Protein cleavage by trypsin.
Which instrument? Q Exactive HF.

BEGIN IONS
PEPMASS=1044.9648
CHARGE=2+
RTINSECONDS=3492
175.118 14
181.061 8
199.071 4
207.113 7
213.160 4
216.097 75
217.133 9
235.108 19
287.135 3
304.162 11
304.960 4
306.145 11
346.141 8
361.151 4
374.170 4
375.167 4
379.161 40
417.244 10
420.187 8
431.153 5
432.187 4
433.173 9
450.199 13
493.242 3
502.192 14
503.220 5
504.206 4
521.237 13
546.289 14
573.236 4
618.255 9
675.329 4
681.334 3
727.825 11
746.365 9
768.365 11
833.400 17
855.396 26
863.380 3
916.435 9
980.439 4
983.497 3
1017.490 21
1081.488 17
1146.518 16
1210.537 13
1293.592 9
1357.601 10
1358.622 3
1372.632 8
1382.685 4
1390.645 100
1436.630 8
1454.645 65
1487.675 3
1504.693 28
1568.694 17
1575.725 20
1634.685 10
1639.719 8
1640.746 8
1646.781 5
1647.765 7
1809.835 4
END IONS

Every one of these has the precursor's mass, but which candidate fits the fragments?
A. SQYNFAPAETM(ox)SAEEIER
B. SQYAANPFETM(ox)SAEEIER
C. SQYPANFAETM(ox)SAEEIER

(B)
Matched b and y ions per candidate: 12 for A, 19 for B and 12 for C.

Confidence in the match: 0.99
Assignments:
175.118	y1
304.162	y2
417.244	y3
546.289	y4
675.329	y5
746.365	y6
833.400	y7
980.439	y8
1081.488	y9
1210.537	y10
1357.601	y11
1454.645	y12
727.825	y12^2+
1568.694	y13
1639.719	y14
216.097	b2
379.161	b3
450.199	b4
521.237	b5
287.135	y2-NH3
916.435	y8-CH4SO
1017.490	y9-CH4SO
1293.592	y11-CH4SO
1390.645	y12-CH4SO
1436.630	y12-H2O
1504.693	y13-CH4SO
1575.725	y14-CH4SO
1809.835	y16-CH4SO
199.071	b2-NH3
361.151	b3-H2O
432.187	b4-H2O
433.173	b4-NH3
503.220	b5-H2O
504.206	b5-NH3
618.255	b6-NH3
493.242	a5
207.113	internal YA-CO
235.108	internal YA
306.145	internal YAA
374.170	internal PFE
420.187	internal YAAN